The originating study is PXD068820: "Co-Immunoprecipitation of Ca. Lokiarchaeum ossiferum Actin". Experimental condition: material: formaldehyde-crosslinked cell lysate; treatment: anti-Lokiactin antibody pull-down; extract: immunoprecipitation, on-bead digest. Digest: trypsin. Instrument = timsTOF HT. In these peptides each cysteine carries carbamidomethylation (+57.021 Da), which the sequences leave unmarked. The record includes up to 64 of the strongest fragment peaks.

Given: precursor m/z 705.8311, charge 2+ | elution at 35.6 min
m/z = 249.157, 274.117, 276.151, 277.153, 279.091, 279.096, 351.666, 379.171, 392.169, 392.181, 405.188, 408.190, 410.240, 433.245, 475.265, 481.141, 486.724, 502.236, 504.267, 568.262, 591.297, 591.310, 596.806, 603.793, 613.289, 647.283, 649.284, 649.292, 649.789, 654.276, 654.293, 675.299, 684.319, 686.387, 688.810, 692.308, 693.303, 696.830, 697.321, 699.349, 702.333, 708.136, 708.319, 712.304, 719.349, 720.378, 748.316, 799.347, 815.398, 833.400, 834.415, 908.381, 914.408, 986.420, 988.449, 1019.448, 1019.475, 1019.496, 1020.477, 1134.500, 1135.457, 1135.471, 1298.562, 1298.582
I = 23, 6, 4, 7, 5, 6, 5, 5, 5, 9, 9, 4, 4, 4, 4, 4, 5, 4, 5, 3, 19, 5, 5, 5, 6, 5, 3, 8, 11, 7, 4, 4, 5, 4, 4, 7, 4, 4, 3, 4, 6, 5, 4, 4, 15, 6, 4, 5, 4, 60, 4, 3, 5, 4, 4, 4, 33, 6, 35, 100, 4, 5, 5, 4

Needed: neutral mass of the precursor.
The value is 1409.648 Da, the product of (m/z − 1.00728) and 2.

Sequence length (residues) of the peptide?
The peptide is 11 residues long.

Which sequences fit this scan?
LYDWNQSVEEK
Assignment confidence: confident, 99%

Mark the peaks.
276.15: y2 | 504.27: y4 | 591.30: y5 | 719.35: y6 | 833.40: y7 | 1019.48: y8 | 1134.50: y9 | 649.29: y10^2 | 277.15: b2 | 392.18: b3 | 692.31: b5 | 702.33: y6-17 | 351.67: y6-17^2 | 815.40: y7-18 | 408.19: y7-18^2 | 988.45: b8-18 | 249.16: a2 | 696.83: precursor-18^2 | 697.32: precursor-17^2 | 279.10: YD internal | 649.79: y10^2 13C | 1020.48: y8 13C

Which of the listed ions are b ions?
b2, b3 and b5.

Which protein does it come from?
formate--tetrahydrofolate ligase (NEF87_001147, A0ABY6HPN8), residues 437 to 447.

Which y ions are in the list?
y2, y4, y5, y6, y7, y8, y9 and y10.